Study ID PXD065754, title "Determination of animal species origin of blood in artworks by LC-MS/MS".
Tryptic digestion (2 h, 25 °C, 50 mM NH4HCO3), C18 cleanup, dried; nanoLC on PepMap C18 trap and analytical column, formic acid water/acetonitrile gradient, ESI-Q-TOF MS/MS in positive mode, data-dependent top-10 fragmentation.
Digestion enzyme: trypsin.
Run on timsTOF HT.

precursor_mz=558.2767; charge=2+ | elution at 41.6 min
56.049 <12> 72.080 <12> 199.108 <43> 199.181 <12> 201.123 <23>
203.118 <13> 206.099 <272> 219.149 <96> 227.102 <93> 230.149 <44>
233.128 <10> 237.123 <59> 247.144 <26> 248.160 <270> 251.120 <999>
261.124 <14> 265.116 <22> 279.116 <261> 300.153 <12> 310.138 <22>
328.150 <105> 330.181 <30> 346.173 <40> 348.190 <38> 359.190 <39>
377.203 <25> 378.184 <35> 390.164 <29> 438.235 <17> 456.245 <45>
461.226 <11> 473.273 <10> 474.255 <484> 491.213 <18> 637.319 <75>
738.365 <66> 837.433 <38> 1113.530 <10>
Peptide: MFVTYPQ[Deamidated]TK [0.99]
Mods: deamidation on Q7; Elemental formula: C52H78N10O15S; Mass error: +1.8 ppm; Precursor neutral mass: 1114.539 Da; Residues whose order the peaks leave open: M1-F2, T8-K9
Peak identities: 251.120 is a2 | 474.255 is y4 | 248.160 is y2 | 279.116 is b2 | 328.150 is internal PQ[Deamidated]T | 219.149 is internal FV-CO | 227.102 is internal PQ[Deamidated] | 637.319 is y5 | 738.365 is y6 | 237.123 is internal TY-CO | 456.245 is y4-H2O | 230.149 is y2-H2O | 199.108 is internal PQ[Deamidated]-CO | 359.190 is y3-H2O | 348.190 is internal FVT | 837.433 is y7 | 378.184 is b3 | 330.181 is internal FVT-H2O | 390.164 is internal YPQ[Deamidated] | 247.144 is internal FV | 377.203 is y3 | 201.123 is internal VT | 310.138 is internal PQ[Deamidated]T-H2O | 265.116 is internal TY | 491.213 is internal TYPQ[Deamidated] | 261.124 is internal YP | 72.080 is imm(V) | 461.226 is b4-H2O | 233.128 is internal YP-CO